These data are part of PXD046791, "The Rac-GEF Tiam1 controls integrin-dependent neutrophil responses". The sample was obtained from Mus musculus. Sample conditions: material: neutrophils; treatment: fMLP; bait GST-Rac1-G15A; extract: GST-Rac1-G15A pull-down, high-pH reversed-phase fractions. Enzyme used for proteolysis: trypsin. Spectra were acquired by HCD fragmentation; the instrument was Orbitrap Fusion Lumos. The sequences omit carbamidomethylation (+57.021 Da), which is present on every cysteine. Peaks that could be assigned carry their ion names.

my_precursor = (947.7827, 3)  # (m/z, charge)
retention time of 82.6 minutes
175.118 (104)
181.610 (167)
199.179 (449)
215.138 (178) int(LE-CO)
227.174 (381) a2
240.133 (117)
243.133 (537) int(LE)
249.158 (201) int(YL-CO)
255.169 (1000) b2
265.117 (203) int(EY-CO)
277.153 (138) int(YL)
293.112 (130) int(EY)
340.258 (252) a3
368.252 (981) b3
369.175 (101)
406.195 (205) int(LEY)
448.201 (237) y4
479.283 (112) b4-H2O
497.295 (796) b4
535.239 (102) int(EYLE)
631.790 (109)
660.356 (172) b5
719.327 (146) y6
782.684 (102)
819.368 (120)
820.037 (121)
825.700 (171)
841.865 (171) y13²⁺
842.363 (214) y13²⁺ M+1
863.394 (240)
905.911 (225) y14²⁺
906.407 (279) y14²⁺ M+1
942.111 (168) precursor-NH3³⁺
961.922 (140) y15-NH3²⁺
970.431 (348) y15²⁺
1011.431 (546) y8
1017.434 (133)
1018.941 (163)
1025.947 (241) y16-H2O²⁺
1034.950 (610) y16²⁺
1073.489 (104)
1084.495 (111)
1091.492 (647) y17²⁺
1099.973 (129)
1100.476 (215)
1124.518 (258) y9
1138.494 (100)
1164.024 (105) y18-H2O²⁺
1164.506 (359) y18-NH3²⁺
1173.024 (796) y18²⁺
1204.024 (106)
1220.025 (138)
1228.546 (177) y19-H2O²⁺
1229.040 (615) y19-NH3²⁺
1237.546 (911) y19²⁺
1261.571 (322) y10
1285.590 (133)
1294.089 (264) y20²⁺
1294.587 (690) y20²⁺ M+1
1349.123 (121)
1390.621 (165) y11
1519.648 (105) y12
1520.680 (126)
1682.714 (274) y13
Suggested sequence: [Formyl]-LLLEYLEEKYEEHLYERDEGDK
Assignment confidence: 0.80
Measured neutral mass: 2840.326 Da